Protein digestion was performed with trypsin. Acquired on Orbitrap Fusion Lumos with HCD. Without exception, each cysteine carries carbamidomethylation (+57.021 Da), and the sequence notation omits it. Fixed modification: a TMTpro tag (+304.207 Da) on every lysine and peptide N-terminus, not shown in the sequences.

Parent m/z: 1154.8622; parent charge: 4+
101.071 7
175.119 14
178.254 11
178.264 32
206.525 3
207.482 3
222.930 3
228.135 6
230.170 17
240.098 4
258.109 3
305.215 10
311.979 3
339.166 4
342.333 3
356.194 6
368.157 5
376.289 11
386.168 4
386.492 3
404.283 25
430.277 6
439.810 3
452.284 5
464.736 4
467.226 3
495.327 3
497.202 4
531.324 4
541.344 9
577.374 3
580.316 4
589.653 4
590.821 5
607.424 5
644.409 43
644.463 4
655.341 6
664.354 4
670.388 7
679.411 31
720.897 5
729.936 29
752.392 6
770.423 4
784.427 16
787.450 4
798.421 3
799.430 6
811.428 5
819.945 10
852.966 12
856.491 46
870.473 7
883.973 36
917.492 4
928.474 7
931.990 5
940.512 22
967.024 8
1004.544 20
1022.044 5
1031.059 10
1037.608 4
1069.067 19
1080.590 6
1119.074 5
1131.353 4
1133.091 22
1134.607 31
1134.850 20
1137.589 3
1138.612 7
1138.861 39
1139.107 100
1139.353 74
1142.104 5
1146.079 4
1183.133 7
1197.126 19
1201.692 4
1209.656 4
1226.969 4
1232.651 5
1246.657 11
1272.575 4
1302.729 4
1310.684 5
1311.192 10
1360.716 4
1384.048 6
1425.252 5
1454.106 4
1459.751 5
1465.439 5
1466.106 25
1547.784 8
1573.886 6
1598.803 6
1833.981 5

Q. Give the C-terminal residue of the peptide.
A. R, that is, arginine.

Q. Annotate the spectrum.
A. y1 = 175.12; y4 = 430.28; y5 = 531.32; y6 = 644.41; y8 = 856.49; b1 = 404.28; b2 = 541.34; b3 = 670.39; b4 = 799.43; b5 = 928.47; b5^2 = 464.74; b10^2 = 784.43; b11^2 = 819.95; b12^2 = 883.97; b12^3 = 589.65; b13^2 = 940.51; b14^2 = 1004.54; b15^2 = 1069.07; b16^2 = 1133.09; b17^2 = 1197.13; b17^3 = 798.42; b18^2 = 1246.66; b19^2 = 1310.68; b23^2 = 1547.78; y10-18^2 = 679.41; y12-64 = 1573.89; y14-64 = 1833.98; b7-17^2 = 590.82; b8-17^2 = 655.34; b11-17^2 = 811.43; b13-17^2 = 931.99; a1 = 376.29; parent-64^4 = 1138.86; internal QQV = 356.19; internal QEQ-18 = 368.16; internal QEQ = 386.17; imm. Q = 101.07; tag ion = 305.22; parent-64^4 M+1 = 1139.11; parent-64^4 M+2 = 1139.35; b19^2 M+1 = 1311.19

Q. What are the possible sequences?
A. VHEEEIRELQAQLQEQQVQVEMDM[+15.9949]SKPDLTAALR (85%); alternatively VHEEEIRELQAQLQEQQVQVEM[+15.9949]DMSKPDLTAALR (10%)
The site of the modification is ambiguous.

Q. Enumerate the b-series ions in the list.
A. b1, b2, b3, b4, b5, b10, b11, b12, b13, b14, b15, b16, b17, b18, b19 and b23.